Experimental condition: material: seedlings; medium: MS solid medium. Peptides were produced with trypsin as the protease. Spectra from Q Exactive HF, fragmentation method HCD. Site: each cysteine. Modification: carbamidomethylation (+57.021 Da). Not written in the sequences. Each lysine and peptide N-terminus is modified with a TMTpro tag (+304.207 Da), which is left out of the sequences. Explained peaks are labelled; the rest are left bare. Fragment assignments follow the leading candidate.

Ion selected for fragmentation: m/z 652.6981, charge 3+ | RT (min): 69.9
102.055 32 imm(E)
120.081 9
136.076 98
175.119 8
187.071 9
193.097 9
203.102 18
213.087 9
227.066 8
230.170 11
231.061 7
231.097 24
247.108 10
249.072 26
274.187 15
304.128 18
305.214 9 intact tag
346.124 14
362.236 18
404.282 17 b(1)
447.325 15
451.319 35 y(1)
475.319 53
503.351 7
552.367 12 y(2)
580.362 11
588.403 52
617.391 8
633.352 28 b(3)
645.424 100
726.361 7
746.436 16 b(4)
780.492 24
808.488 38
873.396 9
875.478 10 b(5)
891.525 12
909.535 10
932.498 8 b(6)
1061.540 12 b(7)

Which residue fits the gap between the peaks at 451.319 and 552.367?
Gap 101.048: threonine (T), residue mass 101.048.

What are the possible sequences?
1) VNDLEGELETTK | high

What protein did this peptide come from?
PX domain-containing protein EREL1 (EREL1, F4JTJ2), residues 432 to 443; number of other genes with the same peptide: 2.